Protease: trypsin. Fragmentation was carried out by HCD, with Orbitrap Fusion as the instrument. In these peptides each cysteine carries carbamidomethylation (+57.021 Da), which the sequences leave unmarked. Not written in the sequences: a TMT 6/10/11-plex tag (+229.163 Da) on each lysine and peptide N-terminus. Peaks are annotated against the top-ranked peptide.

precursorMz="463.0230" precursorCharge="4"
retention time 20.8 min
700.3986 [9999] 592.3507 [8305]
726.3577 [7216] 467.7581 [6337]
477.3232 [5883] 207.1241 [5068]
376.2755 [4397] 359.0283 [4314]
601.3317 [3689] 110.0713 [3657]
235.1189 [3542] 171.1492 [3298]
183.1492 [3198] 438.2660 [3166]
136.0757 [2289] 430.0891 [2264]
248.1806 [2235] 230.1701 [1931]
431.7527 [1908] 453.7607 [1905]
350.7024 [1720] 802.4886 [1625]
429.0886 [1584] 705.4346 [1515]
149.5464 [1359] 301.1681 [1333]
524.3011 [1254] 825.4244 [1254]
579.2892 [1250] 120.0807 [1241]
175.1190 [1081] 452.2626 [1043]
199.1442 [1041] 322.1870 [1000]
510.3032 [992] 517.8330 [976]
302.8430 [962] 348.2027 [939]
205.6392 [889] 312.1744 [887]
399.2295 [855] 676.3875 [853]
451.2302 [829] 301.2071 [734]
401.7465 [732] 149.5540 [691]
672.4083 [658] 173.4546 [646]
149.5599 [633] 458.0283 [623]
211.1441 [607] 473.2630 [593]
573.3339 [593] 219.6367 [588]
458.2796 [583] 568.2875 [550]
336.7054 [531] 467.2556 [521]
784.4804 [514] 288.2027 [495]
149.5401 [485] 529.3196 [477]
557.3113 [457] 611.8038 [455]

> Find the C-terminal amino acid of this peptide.
Lysine (K)

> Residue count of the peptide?
Residue count: 12.

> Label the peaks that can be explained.
110.0713 (imm. H), 136.0757 (imm. Y), 183.1492 (internal-LP-CO), 207.1241 (internal-PH-CO), 211.1441 (internal-LP), 219.6367 (b2^2), 230.1701 (whole tag), 235.1189 (internal-PH), 301.1681 (b3^2), 301.2071 (b1), 312.1744 (b6^3), 348.2027 (internal-PHL), 350.7024 (b4^2), 376.2755 (y1), 399.2295 (b5^2), 401.7465 (y5^2), 438.2660 (b2), 467.7581 (b6^2), 477.3232 (y2), 524.3011 (b7^2), 573.3339 (a3), 592.3507 (y3), 601.3317 (b3), 700.3986 (b4), 705.4346 (y4), 784.4804 (y5-H2O), 802.4886 (y5)

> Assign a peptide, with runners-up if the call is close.
AHYVPHLPIN(deam)TK (99%)

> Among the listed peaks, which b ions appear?
b1, b2, b3, b4, b5, b6 and b7.

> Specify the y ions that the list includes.
y1, y2, y3, y4 and y5.

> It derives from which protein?
Stabilizer of axonemal microtubules 1 (SAXO1, Q8IYX7), residues 376 to 387.

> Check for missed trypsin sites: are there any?
Count: 0.